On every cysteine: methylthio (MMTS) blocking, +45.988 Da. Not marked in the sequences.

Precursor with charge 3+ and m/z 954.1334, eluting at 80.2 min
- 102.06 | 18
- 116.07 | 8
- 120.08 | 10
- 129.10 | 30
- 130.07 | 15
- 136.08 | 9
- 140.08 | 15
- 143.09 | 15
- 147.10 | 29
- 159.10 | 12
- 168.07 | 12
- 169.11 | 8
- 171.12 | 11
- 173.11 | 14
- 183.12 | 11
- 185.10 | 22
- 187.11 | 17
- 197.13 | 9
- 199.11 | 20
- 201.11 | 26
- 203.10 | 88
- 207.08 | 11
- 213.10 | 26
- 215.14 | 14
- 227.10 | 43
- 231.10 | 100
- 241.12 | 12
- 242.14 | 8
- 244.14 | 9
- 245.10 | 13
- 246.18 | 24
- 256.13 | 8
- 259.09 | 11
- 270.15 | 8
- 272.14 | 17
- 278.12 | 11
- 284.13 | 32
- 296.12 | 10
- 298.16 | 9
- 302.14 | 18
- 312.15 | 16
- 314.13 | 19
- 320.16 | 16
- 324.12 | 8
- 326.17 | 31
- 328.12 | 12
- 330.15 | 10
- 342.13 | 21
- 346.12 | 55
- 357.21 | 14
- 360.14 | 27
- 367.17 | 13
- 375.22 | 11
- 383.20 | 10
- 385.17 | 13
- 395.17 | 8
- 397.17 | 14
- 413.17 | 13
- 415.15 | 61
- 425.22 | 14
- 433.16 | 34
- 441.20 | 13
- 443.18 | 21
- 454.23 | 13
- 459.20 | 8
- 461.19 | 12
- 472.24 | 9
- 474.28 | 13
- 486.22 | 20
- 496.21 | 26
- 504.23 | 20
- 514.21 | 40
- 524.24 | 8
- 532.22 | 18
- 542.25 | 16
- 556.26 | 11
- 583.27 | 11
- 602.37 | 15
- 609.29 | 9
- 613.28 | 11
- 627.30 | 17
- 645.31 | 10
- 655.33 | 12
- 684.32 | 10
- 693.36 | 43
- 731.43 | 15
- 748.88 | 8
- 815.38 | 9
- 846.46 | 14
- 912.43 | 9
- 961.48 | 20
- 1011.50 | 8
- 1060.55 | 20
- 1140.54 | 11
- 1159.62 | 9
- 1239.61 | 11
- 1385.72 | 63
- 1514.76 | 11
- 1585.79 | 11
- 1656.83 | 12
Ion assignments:
E immonium	102.06
y1-H2O	129.10
b2	231.10
y2	246.18
DSV internal	302.14
PEV internal	326.17
b3	346.12
y3-H2O	357.21
TEE internal	360.14
y3	375.22
b4	433.16
TEET internal	461.19
y8-H2O²⁺	472.24
a5	504.23
b5-H2O	514.21
b5	532.22
b6-H2O	627.30
b6	645.31
y12²⁺	693.36
y6	731.43
y13-H2O²⁺	748.88
y7	846.46
y8	961.48
y9	1060.55
y10	1159.62
y12	1385.72
y13	1514.76
y14	1585.79
y15	1656.83
Shortlist:
- TEDSVLTEETVAAEPEVVDDEKVEVK	firm, 99%
Mods: none
Monoisotopic mass: 2859.3761 Da
Precursor mass error: +0.8 ppm
Explained intensity: 39%
Bond coverage: 16 of 25
Measured neutral mass: 2859.378 Da

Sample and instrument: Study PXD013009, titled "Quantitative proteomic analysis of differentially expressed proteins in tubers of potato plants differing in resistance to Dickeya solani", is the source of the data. The analysed material came from Solanum tuberosum. Experimental condition: material: tuber tissue. Protease: trypsin. Which instrument? Q Exactive.